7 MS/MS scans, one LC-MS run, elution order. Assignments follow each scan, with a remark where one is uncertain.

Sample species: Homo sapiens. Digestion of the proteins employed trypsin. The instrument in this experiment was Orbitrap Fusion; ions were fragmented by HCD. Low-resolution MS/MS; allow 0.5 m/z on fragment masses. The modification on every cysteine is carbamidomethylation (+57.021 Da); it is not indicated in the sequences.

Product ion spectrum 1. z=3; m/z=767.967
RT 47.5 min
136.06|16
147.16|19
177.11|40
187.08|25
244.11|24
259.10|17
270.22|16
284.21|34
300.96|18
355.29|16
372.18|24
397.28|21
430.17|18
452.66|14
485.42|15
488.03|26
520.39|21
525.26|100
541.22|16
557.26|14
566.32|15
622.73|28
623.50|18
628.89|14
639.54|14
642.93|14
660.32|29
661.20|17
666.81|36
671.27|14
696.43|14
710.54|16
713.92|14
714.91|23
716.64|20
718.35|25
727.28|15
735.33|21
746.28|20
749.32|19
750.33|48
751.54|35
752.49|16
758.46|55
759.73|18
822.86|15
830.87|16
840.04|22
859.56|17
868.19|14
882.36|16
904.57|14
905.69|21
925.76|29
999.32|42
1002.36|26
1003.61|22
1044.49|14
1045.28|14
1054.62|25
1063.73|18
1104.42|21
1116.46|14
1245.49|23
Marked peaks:
ion	m/z
immonium Y	136.06
y2	177.11
b4	259.10
b17++	666.81
b19-H2O++	714.91
b20-H2O++	758.46
b21-H2O++	840.04
b25++	999.32
b13	1002.36
b26-H2O++	1054.62
b26++	1063.73
b15	1116.46
b16	1245.49
Possible peptides:
1) GGSGGSHGGGSGFGGESGGSYGGGEEAS (fairly confident, 85%)
Mods: none; Formula: C90H128N30O42; Explained intensity: 25%; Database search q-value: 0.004; From protein: Keratin, type I cytoskeletal 9 (KRT9, P35527); Residues the ladder does not order: G1-G4, G5-F13, G18-E25, A27-S28

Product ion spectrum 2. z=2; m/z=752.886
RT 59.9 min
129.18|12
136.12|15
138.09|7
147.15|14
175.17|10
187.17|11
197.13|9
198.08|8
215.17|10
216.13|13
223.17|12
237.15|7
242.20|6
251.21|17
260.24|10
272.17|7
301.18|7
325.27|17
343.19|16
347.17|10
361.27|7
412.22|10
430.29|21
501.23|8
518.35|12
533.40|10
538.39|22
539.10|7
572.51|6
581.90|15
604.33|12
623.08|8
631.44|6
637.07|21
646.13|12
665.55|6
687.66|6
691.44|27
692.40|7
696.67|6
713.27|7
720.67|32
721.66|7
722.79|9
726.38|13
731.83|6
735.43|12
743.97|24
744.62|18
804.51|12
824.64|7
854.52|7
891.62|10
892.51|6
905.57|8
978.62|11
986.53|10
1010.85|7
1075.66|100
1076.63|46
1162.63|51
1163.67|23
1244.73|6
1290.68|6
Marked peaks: no ion series assigned
Possible peptides: unassigned

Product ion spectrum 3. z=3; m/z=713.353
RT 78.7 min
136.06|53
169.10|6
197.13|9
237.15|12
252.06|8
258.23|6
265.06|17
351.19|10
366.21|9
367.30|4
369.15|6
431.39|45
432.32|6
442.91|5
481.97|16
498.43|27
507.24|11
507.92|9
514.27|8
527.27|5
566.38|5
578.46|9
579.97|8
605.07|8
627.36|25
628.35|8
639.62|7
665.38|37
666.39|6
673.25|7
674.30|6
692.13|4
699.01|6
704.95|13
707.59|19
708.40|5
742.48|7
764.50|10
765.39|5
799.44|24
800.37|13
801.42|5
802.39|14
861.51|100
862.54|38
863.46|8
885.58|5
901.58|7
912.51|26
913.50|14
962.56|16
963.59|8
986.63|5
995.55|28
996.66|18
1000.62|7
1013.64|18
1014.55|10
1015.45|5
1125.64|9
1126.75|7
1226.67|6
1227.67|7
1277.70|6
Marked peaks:
ion	m/z
immonium Y	136.06
b2	252.06
b3	351.19
y8++	431.39
y9++	481.97
b9-H2O++	498.43
b9++	507.24
b4	514.27
y5	578.46
b10-H2O++	579.97
y11-H2O++	605.07
b5	627.36
b5 M+1	628.35
b11++	639.62
y6	665.38
y6 M+1	666.39
y13++	699.01
precursor-H2O+++	707.59
b6	742.48
y7	764.50
y7 M+1	765.39
b7	799.44
b7 M+1	800.37
y8	861.51
y8 M+1	862.54
y16-H2O++	885.58
b8	912.51
b8 M+1	913.50
y9	962.56
y9 M+1	963.59
b9-H2O	995.55
b9	1013.64
b9 M+1	1014.55
y10	1125.64
y10 M+1	1126.75
y11	1226.67
b11	1277.70
Possible peptides:
1) HNVYIN[Deamidated]GITYTPVSSTNEK (confident, 99%)
Mods: deamidation on N6; Formula: C94H144N24O33; Explained intensity: 76%; From protein: Alpha-2-macroglobulin (A2M, P01023); Residues the ladder does not order: H1-N2, S15-K19

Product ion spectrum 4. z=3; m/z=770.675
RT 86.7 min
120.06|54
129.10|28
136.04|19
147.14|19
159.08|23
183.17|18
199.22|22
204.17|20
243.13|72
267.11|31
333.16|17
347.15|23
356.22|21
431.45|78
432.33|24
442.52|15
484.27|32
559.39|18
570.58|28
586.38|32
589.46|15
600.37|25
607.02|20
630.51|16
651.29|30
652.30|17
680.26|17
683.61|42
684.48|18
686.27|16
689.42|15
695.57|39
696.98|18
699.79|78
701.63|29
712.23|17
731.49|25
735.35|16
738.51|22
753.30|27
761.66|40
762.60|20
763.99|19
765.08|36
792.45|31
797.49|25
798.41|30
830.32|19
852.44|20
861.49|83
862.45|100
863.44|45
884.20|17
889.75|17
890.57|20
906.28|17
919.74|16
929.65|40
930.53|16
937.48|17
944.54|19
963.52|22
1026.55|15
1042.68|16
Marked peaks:
ion	m/z
y1-H2O	129.10
y1	147.14
y2	204.17
b2	243.13
b3	356.22
b4	484.27
b7	830.32
y8	862.45
y8 M+1	863.44
b8	929.65
b8 M+1	930.53
y9	963.52
Possible peptides:
1) LELQGCEVNGCSTPLGM[Oxidation]EN[Deamidated]GK (fairly confident, 85%)
2) LELQGCEVN[Deamidated]GCSTPLGM[Oxidation]ENGK (doubtful, 5%)
The site of the modification is ambiguous.
Mods: oxidation on M17 and deamidation on N19; Formula: C92H152N26O37S3; Explained intensity: 24%; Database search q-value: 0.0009; From protein: Coagulation factor V (F5, P12259); Residues the ladder does not order: L1-E2, G5-E7, N9-S12, P14-N19

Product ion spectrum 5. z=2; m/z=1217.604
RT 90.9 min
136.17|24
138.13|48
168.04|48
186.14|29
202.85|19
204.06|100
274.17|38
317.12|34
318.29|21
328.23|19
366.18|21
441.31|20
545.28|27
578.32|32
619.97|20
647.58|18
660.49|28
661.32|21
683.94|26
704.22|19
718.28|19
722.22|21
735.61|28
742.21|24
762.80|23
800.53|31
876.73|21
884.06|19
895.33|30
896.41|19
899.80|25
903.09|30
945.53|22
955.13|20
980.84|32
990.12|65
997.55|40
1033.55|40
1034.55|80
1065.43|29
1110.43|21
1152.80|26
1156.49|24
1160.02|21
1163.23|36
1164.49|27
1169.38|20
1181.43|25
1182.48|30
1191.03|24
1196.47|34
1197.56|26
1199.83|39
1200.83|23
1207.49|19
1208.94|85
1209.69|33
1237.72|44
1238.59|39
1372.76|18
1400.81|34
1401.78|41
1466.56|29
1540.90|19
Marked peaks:
ion	m/z
immonium Y	136.17
y2-H2O	186.14
y2	204.06
y3	317.12
b3	328.23
b4	441.31
y5	545.28
b5	578.32
b11++	619.97
y6	660.49
b16++	945.53
y17++	997.55
y9	1033.55
b10	1110.43
y10	1196.47
y10 M+1	1197.56
precursor-H2O++	1208.94
b12	1401.78
y13	1540.90
Possible peptides:
1) AQQIHSQTSQ[Deamidated]QYPLYDLDLGK (tentative, 45%)
2) AQQIHSQ[Deamidated]TSQQYPLYDLDLGK (tentative, 40%)
3) AQQIHSQTSQQ[Deamidated]YPLYDLDLGK (doubtful, 10%)
The site of the modification is ambiguous.
From protein: Desmoplakin (DSP, P15924)

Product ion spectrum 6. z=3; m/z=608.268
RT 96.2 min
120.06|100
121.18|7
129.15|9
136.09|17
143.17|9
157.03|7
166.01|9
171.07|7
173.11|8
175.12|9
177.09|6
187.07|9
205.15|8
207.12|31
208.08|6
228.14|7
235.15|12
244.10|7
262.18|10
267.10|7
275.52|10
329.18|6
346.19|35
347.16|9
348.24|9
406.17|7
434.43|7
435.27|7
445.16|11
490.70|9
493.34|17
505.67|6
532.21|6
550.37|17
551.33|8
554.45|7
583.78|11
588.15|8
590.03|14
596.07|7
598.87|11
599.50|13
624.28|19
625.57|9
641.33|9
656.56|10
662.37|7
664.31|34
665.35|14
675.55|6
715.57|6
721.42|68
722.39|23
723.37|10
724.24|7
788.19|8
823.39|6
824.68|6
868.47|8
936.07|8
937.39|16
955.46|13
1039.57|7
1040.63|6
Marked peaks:
ion	m/z
immonium F	120.06
y1	175.12
a2	207.12
b2	235.15
y4-NH3	329.18
y4	346.19
b5	406.17
y5	493.34
y6	550.37
y6 M+1	551.33
y8	664.31
y8 M+1	665.35
y9	721.42
y9 M+1	722.39
b10-H2O	823.39
y10	868.47
b12	955.46
y13	1039.57
Possible peptides:
1) SFGGGSGFSGGGFGGGGFGGGR (confident, 99%)
Mods: none; Formula: C79H107N25O26; Explained intensity: 50%; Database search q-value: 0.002; From protein: Keratin, type II cytoskeletal 2 epidermal (KRT2, P35908); Residues the ladder does not order: S1-F2, S6-S9

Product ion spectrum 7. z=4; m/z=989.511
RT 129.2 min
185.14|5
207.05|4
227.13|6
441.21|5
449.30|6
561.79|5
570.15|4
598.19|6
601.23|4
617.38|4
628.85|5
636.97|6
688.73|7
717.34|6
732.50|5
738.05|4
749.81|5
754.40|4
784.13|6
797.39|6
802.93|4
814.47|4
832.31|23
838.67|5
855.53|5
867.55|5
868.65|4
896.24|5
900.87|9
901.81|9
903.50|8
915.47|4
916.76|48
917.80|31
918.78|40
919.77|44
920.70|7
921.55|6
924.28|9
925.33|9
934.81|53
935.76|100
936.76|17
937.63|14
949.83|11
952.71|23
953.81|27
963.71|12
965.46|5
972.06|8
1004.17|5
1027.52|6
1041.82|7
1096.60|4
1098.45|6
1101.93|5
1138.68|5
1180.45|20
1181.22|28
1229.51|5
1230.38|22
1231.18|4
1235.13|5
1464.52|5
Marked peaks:
ion	m/z
b2	185.14
b5	441.21
b6	570.15
y5	601.23
y15++	832.31
y16++	867.55
y25+++	900.87
y17++	924.28
b11	1027.52
y10	1096.60
y21++	1180.45
y27++	1464.52
Possible peptides:
1) AIAANEADAVTLDAGLVYDAYLAPNNLKPVVAEFYGSK at M+1 (fairly confident, 85%)
Mods: none; Formula: C180H277N43O57; Explained intensity: 13%; From protein: Serotransferrin (TF, P02787); Residues the ladder does not order: A1-I2, A3-N5, A7-T11, L12-D13, A14-V17, Y18-Y21, P24-K28, P29-E33, F34-K38